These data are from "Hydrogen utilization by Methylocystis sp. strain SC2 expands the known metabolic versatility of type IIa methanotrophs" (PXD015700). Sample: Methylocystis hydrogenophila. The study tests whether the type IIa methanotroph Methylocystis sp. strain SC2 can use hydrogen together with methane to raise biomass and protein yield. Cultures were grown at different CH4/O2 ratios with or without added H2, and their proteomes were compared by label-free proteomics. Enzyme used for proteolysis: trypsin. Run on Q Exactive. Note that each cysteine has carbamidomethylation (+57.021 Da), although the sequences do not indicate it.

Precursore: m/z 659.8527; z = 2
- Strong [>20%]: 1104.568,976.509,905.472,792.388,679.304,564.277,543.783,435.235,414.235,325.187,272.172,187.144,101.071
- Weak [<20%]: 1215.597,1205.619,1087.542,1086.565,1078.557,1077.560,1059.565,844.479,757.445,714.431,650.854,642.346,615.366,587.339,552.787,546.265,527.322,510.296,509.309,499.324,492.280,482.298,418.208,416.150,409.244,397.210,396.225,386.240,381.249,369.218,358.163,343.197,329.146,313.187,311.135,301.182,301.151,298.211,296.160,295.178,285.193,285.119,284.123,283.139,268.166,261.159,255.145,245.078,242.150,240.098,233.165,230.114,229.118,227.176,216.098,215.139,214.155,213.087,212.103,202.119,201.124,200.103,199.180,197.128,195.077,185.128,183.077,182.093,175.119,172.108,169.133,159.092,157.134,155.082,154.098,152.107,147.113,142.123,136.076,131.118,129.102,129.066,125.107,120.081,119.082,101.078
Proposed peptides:
#1 LTQAILDEYPR	99%
Mods: none
Monoisotopic mass: 1317.6929 Da
Error: -1.5 ppm
Matched intensity: 83%
Bonds covered: 10 of 10
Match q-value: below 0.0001
Explained peaks:
m/z 792.388: y6
m/z 976.509: y8
m/z 905.472: y7
m/z 679.304: y5
m/z 564.277: y4
m/z 414.235: b4
m/z 543.783: y9-H2O++
m/z 101.071: imm. Q
m/z 1104.568: y9
m/z 325.187: b3-H2O
m/z 187.144: a2
m/z 435.235: y3
m/z 272.172: y2
m/z 230.114: int. TQ
m/z 197.128: b2-H2O
m/z 301.151: int. TQA
m/z 343.197: b3
m/z 215.139: b2
m/z 200.103: int. QA
m/z 1087.542: y9-NH3
m/z 255.145: y2-NH3
m/z 313.187: int. QAI
m/z 386.240: a4
m/z 172.108: int. QA-CO
m/z 175.119: y1
m/z 396.225: b4-H2O
m/z 1205.619: y10
m/z 527.322: b5
m/z 499.324: a5
m/z 185.128: int. AI
m/z 509.309: b5-H2O
m/z 212.103: int. TQ-H2O
m/z 546.265: y4-H2O
m/z 1086.565: y9-H2O
m/z 136.076: imm. Y
m/z 510.296: b5-NH3
m/z 298.211: int. AIL
m/z 397.210: b4-NH3
m/z 201.124: int. LD-CO
m/z 283.139: int. TQA-H2O
m/z 157.134: int. AI-CO
m/z 358.163: int. LDE
m/z 418.208: y3-NH3
m/z 202.119: int. TQ-CO
m/z 227.176: int. IL
m/z 199.180: int. IL-CO
m/z 229.118: int. LD
m/z 650.854: prec-H2O++
m/z 552.787: y9++
m/z 245.078: int. DE